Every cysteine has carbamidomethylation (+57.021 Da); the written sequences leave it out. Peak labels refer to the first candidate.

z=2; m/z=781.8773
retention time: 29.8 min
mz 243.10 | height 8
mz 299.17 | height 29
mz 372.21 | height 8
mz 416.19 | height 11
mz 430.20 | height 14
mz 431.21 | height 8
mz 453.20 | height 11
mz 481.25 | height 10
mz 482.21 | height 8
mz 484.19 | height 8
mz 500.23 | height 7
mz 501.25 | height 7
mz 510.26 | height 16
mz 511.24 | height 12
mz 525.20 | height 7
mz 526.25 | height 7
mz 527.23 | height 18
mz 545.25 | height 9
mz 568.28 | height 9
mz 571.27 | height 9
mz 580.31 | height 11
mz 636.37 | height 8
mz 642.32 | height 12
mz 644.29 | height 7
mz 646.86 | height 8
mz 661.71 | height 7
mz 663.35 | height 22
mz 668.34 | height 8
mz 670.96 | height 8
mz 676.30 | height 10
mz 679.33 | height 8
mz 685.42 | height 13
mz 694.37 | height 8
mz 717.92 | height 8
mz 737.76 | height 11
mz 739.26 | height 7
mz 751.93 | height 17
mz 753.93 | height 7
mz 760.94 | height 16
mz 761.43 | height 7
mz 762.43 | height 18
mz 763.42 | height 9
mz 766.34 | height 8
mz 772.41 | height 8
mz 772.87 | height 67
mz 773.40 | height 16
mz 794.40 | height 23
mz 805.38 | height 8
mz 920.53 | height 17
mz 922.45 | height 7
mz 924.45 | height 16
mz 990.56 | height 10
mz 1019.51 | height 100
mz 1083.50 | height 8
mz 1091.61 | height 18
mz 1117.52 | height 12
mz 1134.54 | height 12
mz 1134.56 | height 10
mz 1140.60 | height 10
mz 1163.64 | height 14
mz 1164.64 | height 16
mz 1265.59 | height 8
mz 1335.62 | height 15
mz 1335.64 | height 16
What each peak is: y7 (794.40), y8 (922.45), y9 (1019.51), y9^2 (510.26), y12 (1335.62), b3 (299.17), y9-H2O^2 (501.25), b5-NH3 (527.23), precursor-H2O^2 (772.87), int(VAMN) (416.19)
Proposed peptide: QVAMNPQNTVFDAK
Reliability: 0.90
Mods: none
Elemental formula: C67H107N19O22S
Theoretical neutral mass: 1561.7559 Da
Precursor mass error: -10.1 ppm
Share of listed intensity explained: 34%
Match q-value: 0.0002
Specificity: one end was not made by the enzyme
Stretches of unproven order: Q1-V2, M4-N5, N8-K14

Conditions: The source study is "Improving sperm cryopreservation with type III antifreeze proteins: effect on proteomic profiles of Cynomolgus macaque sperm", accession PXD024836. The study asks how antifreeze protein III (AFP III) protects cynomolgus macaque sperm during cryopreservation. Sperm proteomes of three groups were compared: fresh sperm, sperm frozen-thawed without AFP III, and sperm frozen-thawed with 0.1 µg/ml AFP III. The sample: organism: Macaca fascicularis; material: sperm. Proteolysis: trypsin. MS/MS acquired on timsTOF Pro.